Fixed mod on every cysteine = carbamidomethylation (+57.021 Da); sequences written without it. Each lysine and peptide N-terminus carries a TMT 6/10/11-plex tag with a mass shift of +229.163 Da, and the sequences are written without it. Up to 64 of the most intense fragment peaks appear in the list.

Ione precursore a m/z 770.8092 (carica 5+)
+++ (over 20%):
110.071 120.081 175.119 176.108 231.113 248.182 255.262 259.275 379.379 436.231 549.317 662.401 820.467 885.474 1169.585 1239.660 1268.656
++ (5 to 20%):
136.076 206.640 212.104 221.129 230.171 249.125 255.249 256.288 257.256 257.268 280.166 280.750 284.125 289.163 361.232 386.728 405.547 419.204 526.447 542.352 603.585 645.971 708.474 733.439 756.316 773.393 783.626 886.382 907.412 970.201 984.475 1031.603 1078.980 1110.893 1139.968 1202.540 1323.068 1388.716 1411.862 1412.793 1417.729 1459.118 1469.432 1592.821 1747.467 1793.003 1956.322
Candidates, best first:
- FTAPASQCPNIHPDWEKPEGVPISAIIFGGR | strong
Monoisotopic mass: 3849.0078 Da; Taxon: Mytilus galloprovincialis; Observed mass: 3849.010 Da
Assignments: y1 +R at 175.119, y3 +GG at 289.163, y4 +F at 436.231, y6 +II at 662.401, y7 +A at 733.439, y8 +S at 820.467, y14 at 1412.793, y4-NH3 at 419.204, PEG internal at 284.125, PDWEK internal at 885.474, imm. H at 110.071, imm. F at 120.081, whole tag at 230.171

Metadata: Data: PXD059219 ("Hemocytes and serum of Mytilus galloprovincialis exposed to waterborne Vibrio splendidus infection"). The analysed material came from Mytilus galloprovincialis. Sample details: run type: fraction series; material: hemocytes; tmt mix: 5 control and 5 Vibrio splendidus infected pools; fraction: high pH fraction 8. Digestion protease: trypsin. Data were collected on LTQ Orbitrap Elite.